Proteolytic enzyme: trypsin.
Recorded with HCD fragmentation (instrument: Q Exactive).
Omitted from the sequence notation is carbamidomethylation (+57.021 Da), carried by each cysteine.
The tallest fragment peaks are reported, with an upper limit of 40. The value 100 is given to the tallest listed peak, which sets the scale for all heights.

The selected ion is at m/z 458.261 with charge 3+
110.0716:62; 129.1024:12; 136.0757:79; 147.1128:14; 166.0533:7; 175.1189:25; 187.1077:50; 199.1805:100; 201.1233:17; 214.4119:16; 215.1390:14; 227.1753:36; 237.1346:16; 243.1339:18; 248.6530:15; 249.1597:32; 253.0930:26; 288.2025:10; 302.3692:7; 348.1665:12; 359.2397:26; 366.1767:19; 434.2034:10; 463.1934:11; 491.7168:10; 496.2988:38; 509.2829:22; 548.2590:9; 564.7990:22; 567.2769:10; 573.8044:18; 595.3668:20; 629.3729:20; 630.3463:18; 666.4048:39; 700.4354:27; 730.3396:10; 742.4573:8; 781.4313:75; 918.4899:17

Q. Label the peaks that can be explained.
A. a_2 (199.1805) | y_7 (781.4313) | imm. H (110.0716) | y_6 (666.4048) | y_4 (496.2988) | b_2 (227.1753) | int(HD) (253.0930) | y_3 (359.2397) | y_1 (175.1189) | y_10-18^2+ (564.7990) | y_9^2+ (509.2829) | y_5 (595.3668) | int(EVH) (366.1767) | y_11^2+ (630.3463) | int(LE) (243.1339) | y_10^2+ (573.8044) | y_8 (918.4899) | int(VH) (237.1346) | y_4^2+ (248.6530) | int(LE-28) (215.1390) | int(EVH-18) (348.1665) | y_2 (288.2025)

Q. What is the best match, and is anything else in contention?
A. LLEVHDAVHAIR (99%)

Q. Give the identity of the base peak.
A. Assignment for m/z 199.1805: a_2, i.e. the first 2 residues (LL), charge 1+, minus CO.

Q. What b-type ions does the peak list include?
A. b2.

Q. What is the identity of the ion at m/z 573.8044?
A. m/z 573.8044 = y_10^2+; the last 10 residues (EVHDAVHAIR), charge 2+.